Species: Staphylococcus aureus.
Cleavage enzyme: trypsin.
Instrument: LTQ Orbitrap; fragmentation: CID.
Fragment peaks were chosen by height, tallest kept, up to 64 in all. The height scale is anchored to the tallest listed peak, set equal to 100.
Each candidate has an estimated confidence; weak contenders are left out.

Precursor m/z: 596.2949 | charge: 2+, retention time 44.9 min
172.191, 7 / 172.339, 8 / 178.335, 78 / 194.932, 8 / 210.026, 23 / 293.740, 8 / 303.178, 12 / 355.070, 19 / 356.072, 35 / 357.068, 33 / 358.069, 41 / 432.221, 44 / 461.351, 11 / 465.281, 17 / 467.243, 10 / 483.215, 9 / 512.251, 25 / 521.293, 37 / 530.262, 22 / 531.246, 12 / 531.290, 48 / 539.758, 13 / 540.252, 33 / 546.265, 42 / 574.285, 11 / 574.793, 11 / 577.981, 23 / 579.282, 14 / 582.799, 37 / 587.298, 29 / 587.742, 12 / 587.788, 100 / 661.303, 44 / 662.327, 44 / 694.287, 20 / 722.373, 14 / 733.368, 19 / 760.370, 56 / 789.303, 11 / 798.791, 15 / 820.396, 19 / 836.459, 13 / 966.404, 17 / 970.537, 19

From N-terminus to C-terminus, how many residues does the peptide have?
Length: 10 residues.

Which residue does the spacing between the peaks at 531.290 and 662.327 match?
The interval measures 131.037 and matches methionine (M), residue mass 131.040.

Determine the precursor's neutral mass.
Neutral mass: 1190.575 Da; formula: (m/z − 1.00728) × 2.

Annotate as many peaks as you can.
- 303.18: y2
- 432.22: y3
- 531.29: y4
- 662.33: y5
- 733.37: y6
- 820.40: y7
- 467.24: y8^2
- 530.26: b5
- 661.30: b6
- 760.37: b7
- 512.25: b5-H2O
- 587.79: prec-NH3^2

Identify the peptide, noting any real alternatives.
(-17.03)-QFISAMVEQR (99%)

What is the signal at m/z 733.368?
Ion: y6. m/z: 733.368. Corresponds to the last 6 residues (AMVEQR), charge 1+.

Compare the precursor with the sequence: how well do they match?
Error in ppm: -0.1 (calculated m/z 596.2950).

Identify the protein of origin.
Ribonucleoside-diphosphate reductase (rir1, Q9Z5C8), residues 157 to 166 (other genes whose proteins hold it: 5).